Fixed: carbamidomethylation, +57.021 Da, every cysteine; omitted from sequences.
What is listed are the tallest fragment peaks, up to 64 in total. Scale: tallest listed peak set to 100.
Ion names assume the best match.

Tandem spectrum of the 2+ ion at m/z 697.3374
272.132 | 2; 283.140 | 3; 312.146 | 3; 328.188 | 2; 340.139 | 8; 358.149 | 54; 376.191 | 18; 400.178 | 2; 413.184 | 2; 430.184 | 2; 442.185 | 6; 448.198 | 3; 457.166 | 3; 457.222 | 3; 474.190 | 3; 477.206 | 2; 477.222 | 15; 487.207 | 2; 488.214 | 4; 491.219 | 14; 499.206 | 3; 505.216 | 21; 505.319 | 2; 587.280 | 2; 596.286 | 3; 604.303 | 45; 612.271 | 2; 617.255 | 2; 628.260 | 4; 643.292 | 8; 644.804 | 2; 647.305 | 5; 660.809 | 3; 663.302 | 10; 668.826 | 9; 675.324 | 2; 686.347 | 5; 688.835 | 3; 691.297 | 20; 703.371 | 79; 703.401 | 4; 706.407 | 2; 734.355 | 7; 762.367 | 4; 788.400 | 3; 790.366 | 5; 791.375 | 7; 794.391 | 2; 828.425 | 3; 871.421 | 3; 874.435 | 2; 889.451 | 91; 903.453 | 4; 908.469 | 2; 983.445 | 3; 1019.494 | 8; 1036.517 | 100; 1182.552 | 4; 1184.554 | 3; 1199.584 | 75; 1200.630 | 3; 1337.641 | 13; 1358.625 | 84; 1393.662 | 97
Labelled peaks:
- 376.191: y3 +SNR
- 491.219: y4 +D
- 604.303: y5 +L
- 703.371: y6 +V
- 889.451: y7 +W
- 1036.517: y8 +F
- 1199.584: y9 +Y
- 668.826: y10++ +H
- 358.149: b3 +GHY
- 505.216: b4 +F
- 691.297: b5 +W
- 790.366: b6 +V
- 903.453: b7 +L
- 272.132: y2-NH3
- 474.190: y4-NH3
- 587.280: y5-NH3
- 686.347: y6-NH3
- 1019.494: y8-NH3
- 1182.552: y9-NH3
- 340.139: b3-H2O
- 487.207: b4-H2O
- 477.222: a4
- 663.302: a5
- 762.367: a6
- 1393.662: p
- 328.188: int(VLD)
- 448.198: int(HYF)
- 596.286: int(YFWV)
Leading candidate: GHYFWVLDSNR
Est. probability: 0.99
Formula: C65H88N18O17; Calculated monoisotopic mass: 1392.6575 Da; Mass error: +2.0 ppm; Explained intensity: 77%; Cleavages seen: 8 of 10; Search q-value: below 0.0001; Measured neutral mass: 1392.660 Da

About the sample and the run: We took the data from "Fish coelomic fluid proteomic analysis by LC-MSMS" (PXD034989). The proteins were cleaved with trypsin. Acquisition instrument: timsTOF Pro.